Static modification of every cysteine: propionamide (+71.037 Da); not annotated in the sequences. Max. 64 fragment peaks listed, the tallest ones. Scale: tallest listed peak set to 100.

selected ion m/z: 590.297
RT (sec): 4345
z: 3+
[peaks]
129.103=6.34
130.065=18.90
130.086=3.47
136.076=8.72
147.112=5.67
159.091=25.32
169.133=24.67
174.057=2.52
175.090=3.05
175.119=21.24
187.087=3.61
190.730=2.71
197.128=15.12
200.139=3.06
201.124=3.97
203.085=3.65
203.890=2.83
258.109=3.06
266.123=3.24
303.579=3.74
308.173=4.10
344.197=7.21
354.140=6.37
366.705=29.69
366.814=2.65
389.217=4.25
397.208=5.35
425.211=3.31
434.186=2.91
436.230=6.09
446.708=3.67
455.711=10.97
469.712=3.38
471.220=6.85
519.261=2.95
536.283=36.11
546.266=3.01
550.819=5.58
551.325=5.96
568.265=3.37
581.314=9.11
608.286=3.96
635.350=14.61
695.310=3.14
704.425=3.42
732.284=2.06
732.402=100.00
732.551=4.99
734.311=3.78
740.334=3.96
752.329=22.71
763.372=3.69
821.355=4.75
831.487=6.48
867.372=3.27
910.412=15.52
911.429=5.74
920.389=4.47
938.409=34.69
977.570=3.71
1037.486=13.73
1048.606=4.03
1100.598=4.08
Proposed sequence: AVHQGDSGWVPVFVDR
Reliability: 99%
Alternatives: none found
Chemical formula: C80H117N23O23 | Matched intensity: 70% | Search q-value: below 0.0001 | From protein: Cytosolic Fe-S cluster assembly factor NUBP2 (NUBP2, Q3MHY6) | Position in protein: 68-83 | Neutral mass: 1767.869 Da | Residues the ladder does not order: A1-H3, G5-D6, V14-D15
Assignments: 159.09 = imm W | 169.13 = internal VP-CO | 175.12 = y1 | 197.13 = internal VP | 266.12 = internal HQ | 308.17 = b3 | 344.20 = internal PVF | 366.71 = y6++ | 389.22 = y3 | 436.23 = b4 | 469.71 = b9++ | 519.26 = y4-NH3 | 536.28 = y4 | 581.31 = y10++ | 608.29 = b6 | 635.35 = y5 | 695.31 = b7 | 732.40 = y6 | 734.31 = b8-H2O | 752.33 = b8 | 831.49 = y7 | 910.41 = a9 | 920.39 = b9-H2O | 938.41 = b9 | 1037.49 = b10

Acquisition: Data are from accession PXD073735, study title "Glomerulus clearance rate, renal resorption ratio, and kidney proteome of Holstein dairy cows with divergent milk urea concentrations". Sample origin: Bos taurus. Sample conditions: strain: German Holstein; material: kidney cortex and medulla; medium: total mixed ration, 15% crude protein. Digestion enzyme: trypsin. Which instrument? Q Exactive HF.